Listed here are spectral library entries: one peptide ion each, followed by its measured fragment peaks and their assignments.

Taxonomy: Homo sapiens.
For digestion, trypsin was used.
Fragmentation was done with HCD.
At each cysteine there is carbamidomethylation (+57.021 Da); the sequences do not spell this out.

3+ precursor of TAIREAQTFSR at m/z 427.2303
	(56.050, 75)
	(60.045, 76) (Imm-S)
	(70.066, 476)
	(72.082, 480)
	(74.061, 660) (a1)
	(80.235, 30)
	(84.045, 436) (Imm-E-H2O)
	(84.082, 147)
	(86.097, 685) (Imm-L/I)
	(87.056, 32)
	(88.106, 65)
	(90.095, 97)
	(101.072, 289) (Imm-Q)
	(102.055, 113) (Imm-E)
	(110.071, 109)
	(112.087, 26) (Imm-R-NH3)
	(113.071, 28)
	(120.081, 299) (Imm-F)
	(127.087, 76)
	(129.102, 131)
	(133.127, 76)
	(136.076, 146)
	(137.117, 109)
	(145.097, 849) (a2)
	(147.113, 29)
	(155.081, 34) (b2-H2O)
	(157.133, 81) (internal AI-CO)
	(158.092, 98) (y1-NH3)
	(171.149, 126)
	(173.092, 296) (b2)
	(173.129, 53)
	(175.119, 168) (y1)
	(185.092, 25)
	(185.127, 76) (internal AI)
	(199.144, 24)
	(201.124, 35)
	(224.120, 32)
	(245.124, 65) (y2-NH3)
	(253.165, 62)
	(262.152, 146) (y2)
	(307.684, 65)
	(409.220, 186) (y3)
	(466.242, 24)
	(470.268, 32)
	(489.243, 93) (y8-NH3^2+)
	(497.754, 110) (y8^2+)
	(510.267, 297) (y4)
	(536.781, 31)
	(540.317, 26)
	(545.294, 151) (y9-H2O^2+)
	(545.787, 341) (y9-NH3^2+)
	(554.299, 999) (y9^2+)
	(570.327, 24)
	(571.320, 35) (b5)
	(572.294, 55)
	(580.812, 97) (y10-H2O^2+)
	(581.309, 214) (y10-NH3^2+)
	(589.819, 504) (y10^2+)
	(598.333, 27)
	(614.362, 30) (a6)
	(623.313, 34)
	(642.355, 77) (b6)
	(656.412, 56)
	(722.494, 53)
Estimated probability: 99%

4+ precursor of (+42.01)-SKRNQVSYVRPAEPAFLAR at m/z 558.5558
	(157.134, 71) (internal LA-CO)
	(158.092, 61) (y1-NH3)
	(159.092, 149)
	(169.134, 63)
	(171.059, 71)
	(173.128, 69)
	(175.119, 520) (y1)
	(185.129, 58) (internal LA)
	(187.108, 62) (internal VS)
	(187.144, 223)
	(195.114, 51)
	(197.128, 83)
	(199.108, 75)
	(201.124, 78)
	(215.139, 150)
	(226.120, 81)
	(240.135, 72) (b2-H2O)
	(246.156, 381) (y2)
	(355.701, 193)
	(359.238, 227) (y3)
	(364.213, 567)
	(378.209, 51) (b6^2+)
	(380.192, 141)
	(414.234, 49)
	(436.223, 61)
	(456.294, 65)
	(464.735, 127)
	(475.222, 57)
	(486.254, 53)
	(502.247, 52)
	(506.318, 231)
	(528.293, 52) (b4)
	(528.761, 397)
	(577.345, 140) (y5)
	(586.404, 57)
	(593.297, 50)
	(610.263, 50)
	(613.853, 170) (y11^2+)
	(647.342, 184)
	(657.346, 52)
	(674.049, 62)
	(674.400, 275) (y6)
	(689.396, 144)
	(695.392, 255) (y12^2+)
	(696.384, 136)
	(701.723, 66)
	(717.810, 146)
	(738.900, 999) (y13^2+)
	(740.424, 70)
	(747.381, 50)
	(748.338, 393)
	(757.388, 58)
	(765.413, 232)
	(770.889, 52) (b13-NH3^2+)
	(779.412, 410) (b13^2+)
	(803.417, 61)
	(847.406, 225)
	(848.423, 49)
	(849.945, 55)
	(864.456, 68)
	(971.536, 263) (y9)
	(984.463, 58)
	(1048.533, 55)
	(1118.555, 52)
Estimated probability: 99%